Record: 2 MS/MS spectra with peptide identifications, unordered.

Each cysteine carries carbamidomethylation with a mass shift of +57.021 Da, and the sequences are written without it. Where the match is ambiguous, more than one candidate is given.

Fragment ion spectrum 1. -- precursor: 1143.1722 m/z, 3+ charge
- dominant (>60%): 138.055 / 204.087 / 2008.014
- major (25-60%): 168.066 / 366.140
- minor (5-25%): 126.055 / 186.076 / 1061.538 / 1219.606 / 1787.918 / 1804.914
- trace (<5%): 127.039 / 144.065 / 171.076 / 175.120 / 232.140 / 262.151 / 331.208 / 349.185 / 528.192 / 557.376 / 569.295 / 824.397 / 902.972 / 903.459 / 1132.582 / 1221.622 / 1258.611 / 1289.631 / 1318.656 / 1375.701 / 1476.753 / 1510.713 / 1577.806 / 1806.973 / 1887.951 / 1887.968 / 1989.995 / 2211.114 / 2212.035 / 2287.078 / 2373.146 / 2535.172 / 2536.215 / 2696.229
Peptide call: LN(+1622.58)TTGVSAGCTADLLVGR
Confidence in the match: 90%
Fragment ions: 138.06 -> HexNAc fragment | 144.07 -> HexNAc fragment | 168.07 -> HexNAc-2H2O | 175.12 -> y1 | 186.08 -> HexNAc-H2O | 204.09 -> HexNAc | 232.14 -> y2 | 331.21 -> y3 | 366.14 -> HexHexNAc | 528.19 -> Hex2HexNAc | 557.38 -> y5 | 569.30 -> b6-NH3 | 902.97 -> Y0++ | 1061.54 -> y10 | 1132.58 -> y11 | 1219.61 -> y12 | 1375.70 -> y14 | 1476.75 -> y15 | 1577.81 -> y16 | 1804.91 -> Y0 | 2008.01 -> Y1 | 2373.15 -> Y3 | 2535.17 -> Y4

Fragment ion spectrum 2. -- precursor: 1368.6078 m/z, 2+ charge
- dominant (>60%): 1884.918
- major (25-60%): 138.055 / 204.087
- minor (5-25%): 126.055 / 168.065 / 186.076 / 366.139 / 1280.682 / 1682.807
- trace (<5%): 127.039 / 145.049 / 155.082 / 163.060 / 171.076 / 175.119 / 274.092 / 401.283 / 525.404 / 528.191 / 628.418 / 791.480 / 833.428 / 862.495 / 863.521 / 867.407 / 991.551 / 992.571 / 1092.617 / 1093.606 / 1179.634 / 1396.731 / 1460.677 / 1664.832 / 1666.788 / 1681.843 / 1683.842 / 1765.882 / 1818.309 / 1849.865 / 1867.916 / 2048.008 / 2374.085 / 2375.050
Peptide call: TAN(+1054.37)DTSTEAYNLLLR
Confidence in the match: 90%
Fragment ions: 138.06 -> HexNAc fragment | 155.08 -> b2-H2O | 168.07 -> HexNAc-2H2O | 175.12 -> y1 | 186.08 -> HexNAc-H2O | 204.09 -> HexNAc | 366.14 -> HexHexNAc | 401.28 -> y3 | 528.19 -> Hex2HexNAc | 628.42 -> y5 | 791.48 -> y6 | 991.55 -> y8 | 1092.62 -> y9 | 1179.63 -> y10 | 1280.68 -> y11 | 1681.84 -> Y0 | 1884.92 -> Y1

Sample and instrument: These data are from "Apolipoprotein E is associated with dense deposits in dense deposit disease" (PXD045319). Material from Homo sapiens was analysed. The proteins underwent trypsin digestion.